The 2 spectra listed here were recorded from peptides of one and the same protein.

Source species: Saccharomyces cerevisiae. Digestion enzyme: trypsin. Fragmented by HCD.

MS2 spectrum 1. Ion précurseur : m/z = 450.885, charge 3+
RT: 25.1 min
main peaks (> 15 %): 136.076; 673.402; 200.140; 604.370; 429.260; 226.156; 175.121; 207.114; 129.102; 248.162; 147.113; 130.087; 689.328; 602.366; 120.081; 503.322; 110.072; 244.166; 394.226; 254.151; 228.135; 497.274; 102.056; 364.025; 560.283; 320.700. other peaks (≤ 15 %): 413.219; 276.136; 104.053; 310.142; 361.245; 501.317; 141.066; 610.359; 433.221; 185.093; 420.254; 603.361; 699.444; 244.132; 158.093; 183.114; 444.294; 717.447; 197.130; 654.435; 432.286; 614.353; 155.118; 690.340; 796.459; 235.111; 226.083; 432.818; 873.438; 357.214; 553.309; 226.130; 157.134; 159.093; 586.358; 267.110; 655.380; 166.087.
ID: AYENAIEFHEK
How sure: 99%
Explained peaks:
147.11  y1+
413.22  y3+
207.11  y3++
560.28  y4+
689.33  y5+
873.44  y7+
235.11  b2+
129.10  y1-H2O+
130.09  y1-NH3+
102.06  imm(E)
110.07  imm(H)
120.08  imm(F)
136.08  imm(Y)
Probable second peptide in the scan: NIATGGLVR, 2+, precursor 450.77. Ions: y1+ 175.12, b2+ 228.14, y4+ 444.29, y5+ 501.32, y6+ 602.37, y7+ 673.40

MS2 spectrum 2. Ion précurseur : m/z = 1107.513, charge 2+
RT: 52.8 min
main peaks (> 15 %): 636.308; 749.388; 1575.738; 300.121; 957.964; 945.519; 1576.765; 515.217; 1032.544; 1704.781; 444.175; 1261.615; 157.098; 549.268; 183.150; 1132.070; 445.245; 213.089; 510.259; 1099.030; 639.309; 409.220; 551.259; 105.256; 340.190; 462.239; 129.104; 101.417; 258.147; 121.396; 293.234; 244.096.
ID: SPDPIEGEQNDSPVLSSWEK
How sure: 90%
Explained peaks:
462.24  y3+
549.27  y4+
636.31  y5+
749.39  y6+
945.52  y8+
1032.54  y9+
1261.62  y11+
1575.74  y14+
1704.78  y15+
957.96  y17++
300.12  b3+
510.26  b5+
639.31  b6+
129.10  y1-H2O+
258.15  y2-H2O+
157.10  a2+
213.09  int(PD)
340.19  int(PIE)
444.18  int(EGEQ)

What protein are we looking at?
PUP1 protein homolog (YIL077C, P40508).

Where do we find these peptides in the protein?
AYENAIEFHEK (32-42), SPDPIEGEQNDSPVLSSWEK (230-249).

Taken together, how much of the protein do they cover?
Coverage: 31 of 320 residues, 10%.